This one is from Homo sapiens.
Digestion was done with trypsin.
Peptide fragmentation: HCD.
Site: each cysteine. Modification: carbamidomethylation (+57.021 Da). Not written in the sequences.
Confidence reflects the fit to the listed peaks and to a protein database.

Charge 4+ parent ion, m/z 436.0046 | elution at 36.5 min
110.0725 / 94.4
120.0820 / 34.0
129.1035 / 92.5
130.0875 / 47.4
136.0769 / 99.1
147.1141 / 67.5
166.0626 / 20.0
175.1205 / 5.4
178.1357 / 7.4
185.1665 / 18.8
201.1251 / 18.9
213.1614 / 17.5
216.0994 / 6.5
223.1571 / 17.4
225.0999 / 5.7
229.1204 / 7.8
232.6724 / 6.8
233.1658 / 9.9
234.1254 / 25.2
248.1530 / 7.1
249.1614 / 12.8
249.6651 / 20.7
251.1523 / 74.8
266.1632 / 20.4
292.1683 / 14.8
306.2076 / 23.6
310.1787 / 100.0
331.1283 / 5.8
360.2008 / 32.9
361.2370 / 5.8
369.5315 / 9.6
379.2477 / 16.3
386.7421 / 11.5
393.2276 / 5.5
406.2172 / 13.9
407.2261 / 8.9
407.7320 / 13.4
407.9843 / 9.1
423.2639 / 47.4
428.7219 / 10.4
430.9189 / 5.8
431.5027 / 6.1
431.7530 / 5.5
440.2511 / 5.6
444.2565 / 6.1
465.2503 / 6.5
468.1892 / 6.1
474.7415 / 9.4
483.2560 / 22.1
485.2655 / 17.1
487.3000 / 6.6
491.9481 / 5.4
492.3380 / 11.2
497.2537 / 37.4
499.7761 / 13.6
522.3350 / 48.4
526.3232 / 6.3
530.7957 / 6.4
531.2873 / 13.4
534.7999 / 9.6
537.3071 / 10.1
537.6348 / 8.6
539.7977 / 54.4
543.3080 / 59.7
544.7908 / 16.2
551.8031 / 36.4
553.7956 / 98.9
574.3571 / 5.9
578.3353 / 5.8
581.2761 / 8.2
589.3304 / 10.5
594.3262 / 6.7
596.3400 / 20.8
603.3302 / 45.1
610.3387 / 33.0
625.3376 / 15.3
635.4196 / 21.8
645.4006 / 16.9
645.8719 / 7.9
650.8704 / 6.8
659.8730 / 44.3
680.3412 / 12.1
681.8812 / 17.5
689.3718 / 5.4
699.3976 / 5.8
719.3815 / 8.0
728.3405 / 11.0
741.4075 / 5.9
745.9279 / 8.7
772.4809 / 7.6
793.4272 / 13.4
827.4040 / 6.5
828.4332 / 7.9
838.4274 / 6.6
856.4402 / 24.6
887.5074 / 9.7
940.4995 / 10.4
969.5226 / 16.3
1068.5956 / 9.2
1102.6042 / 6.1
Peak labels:
| m/z | ion |
|---|---|
| 147.1141 | y1+ +K |
| 310.1787 | y2+ +Y |
| 423.2639 | y3+ +I |
| 522.3350 | y4+ +V |
| 635.4196 | y5+ +L |
| 772.4809 | y6+ +H |
| 386.7421 | y6++ |
| 887.5074 | y7+ +D |
| 444.2565 | y7++ |
| 1102.6042 | y9+ +SQ |
| 551.8031 | y9++ |
| 625.3376 | y10++ +F |
| 681.8812 | y11++ +L |
| 745.9279 | y12++ +K |
| 543.3080 | y13+++ +H |
| 407.7320 | y13++++ |
| 251.1523 | b2+ +LH |
| 379.2477 | b3+ +K |
| 492.3380 | b4+ +L |
| 969.5226 | b8+ |
| 485.2655 | b8++ |
| 553.7956 | b9++ +H |
| 369.5315 | b9+++ |
| 610.3387 | b10++ +L |
| 407.2261 | b10+++ |
| 659.8730 | b11++ +V |
| 440.2511 | b11+++ |
| 129.1035 | y1-H2O+ |
| 130.0875 | y1-NH3+ |
| 292.1683 | y2-H2O+ |
| 499.7761 | y8-NH3++ |
| 361.2370 | b3-H2O+ |
| 544.7908 | b9-H2O++ |
| 650.8704 | b11-H2O++ |
| 223.1571 | a2+ |
| 431.5027 | precursor-H2O++++ |
| 185.1665 | int LV-CO |
| 213.1614 | int LV |
| 216.0994 | int SQ |
| 266.1632 | int HK |
| 331.1283 | int SQD |
| 465.2503 | int DHLV |
| 468.1892 | int SQDH |
| 110.0725 | H immonium |
| 120.0820 | F immonium |
| 136.0769 | Y immonium |
| 407.9843 | y13++++ isotope |
| 431.7530 | precursor-H2O++++ isotope |
Peptide call: LHKLFSQDHLVIYK
Confidence in the match: secure
Modifications: none
Precursor error: +9.8 ppm
Backbone bonds with an ion: 12 of 13
Taxon: Homo sapiens
Residues whose order the peaks leave open: S6-Q7